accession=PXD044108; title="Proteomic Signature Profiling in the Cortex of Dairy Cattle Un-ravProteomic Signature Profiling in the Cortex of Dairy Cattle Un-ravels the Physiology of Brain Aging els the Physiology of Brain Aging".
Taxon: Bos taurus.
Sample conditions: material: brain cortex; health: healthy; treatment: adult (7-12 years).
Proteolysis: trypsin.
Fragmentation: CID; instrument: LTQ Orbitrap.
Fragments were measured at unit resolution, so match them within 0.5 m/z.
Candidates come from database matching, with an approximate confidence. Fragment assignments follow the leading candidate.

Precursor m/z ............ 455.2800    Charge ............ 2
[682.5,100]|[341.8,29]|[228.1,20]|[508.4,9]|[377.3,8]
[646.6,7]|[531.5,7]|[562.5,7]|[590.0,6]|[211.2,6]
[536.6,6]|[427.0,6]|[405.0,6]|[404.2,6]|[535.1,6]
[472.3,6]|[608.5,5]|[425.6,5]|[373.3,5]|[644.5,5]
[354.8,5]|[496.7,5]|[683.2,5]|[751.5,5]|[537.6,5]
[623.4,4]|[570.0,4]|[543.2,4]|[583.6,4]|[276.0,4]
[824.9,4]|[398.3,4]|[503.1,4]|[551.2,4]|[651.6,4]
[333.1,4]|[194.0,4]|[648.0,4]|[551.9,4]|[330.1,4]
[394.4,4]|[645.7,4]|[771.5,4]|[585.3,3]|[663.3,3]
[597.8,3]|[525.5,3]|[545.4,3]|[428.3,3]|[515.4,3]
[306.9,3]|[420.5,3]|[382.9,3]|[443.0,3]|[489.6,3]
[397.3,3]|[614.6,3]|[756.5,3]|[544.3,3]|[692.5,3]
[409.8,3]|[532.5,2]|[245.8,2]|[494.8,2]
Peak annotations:
211.2	b2-NH3
228.1	b2
341.8	y6++
373.3	y3
472.3	y4
682.5	y6
Best match: VQPIVTPR
Conf.: very high
Formula: C41H72N12O11
Bonds covered: 3 of 7
From protein: Guanine deaminase (GDA, A0AAA9S969)
Taxon: Bos taurus
Precursor neutral mass: 908.545 Da
Order not shown by the fragments: V1-Q2, P3-I4, T6-R8